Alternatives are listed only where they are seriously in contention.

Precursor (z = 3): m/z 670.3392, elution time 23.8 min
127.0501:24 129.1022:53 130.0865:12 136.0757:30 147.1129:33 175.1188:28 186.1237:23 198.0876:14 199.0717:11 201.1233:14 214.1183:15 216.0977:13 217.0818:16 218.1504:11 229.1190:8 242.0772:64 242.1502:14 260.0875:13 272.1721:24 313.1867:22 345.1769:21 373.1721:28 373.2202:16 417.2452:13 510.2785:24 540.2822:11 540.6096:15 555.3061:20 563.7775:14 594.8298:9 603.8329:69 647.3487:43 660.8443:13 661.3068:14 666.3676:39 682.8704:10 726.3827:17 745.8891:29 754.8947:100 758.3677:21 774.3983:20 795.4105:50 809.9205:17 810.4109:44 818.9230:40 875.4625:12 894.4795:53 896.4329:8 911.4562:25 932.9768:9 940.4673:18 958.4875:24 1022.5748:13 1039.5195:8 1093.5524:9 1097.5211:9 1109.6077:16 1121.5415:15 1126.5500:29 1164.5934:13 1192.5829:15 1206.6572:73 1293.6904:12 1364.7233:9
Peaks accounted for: 175.1188 y1; 272.1721 y2; 373.2202 y3; 510.2785 y4; 666.3676 y6; 795.4105 y7; 894.4795 y8; 1022.5748 y9; 1109.6077 y10; 555.3061 y10²⁺; 1206.6572 y11; 603.8329 y11²⁺; 1293.6904 y12; 647.3487 y12²⁺; 1364.7233 y13; 682.8704 y13²⁺; 726.3827 y14²⁺; 754.8947 y15²⁺; 818.9230 y16²⁺; 875.4625 y17²⁺; 932.9768 y18²⁺; 260.0875 b2; 373.1721 b3; 594.8298 y11-H2O²⁺; 745.8891 y15-H2O²⁺; 809.9205 y16-H2O²⁺; 810.4109 y16-NH3²⁺; 242.0772 b2-H2O; 1097.5211 b11-H2O; 345.1769 a3; 198.0876 internal-GSA-H2O; 201.1233 internal-DL-CO; 216.0977 internal-GSA; 229.1190 internal-DL; 242.1502 internal-LQ; 313.1867 internal-PSK
Likeliest peptide: (carb)-TDLQGSASPSKVEGVHTPR, probability 0.99
PTMs: carbamylation on the N-terminus; Calculated monoisotopic mass: 2007.9974 Da; Share of listed intensity explained: 66%; Protein's organism: Homo sapiens

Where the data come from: The origin of the sample is Homo sapiens. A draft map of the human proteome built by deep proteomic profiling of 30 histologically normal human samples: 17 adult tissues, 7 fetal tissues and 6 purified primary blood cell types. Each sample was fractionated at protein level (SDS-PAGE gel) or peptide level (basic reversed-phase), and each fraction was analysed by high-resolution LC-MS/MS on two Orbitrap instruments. The sample: clinical group: histologically normal; time: adult; material: natural killer cells; extract: basic reversed-phase peptide fractionation; method: basic reversed-phase fractionation, LTQ Orbitrap Elite; fraction: 17. The digestion used trypsin. Tandem mass spectra were obtained by HCD.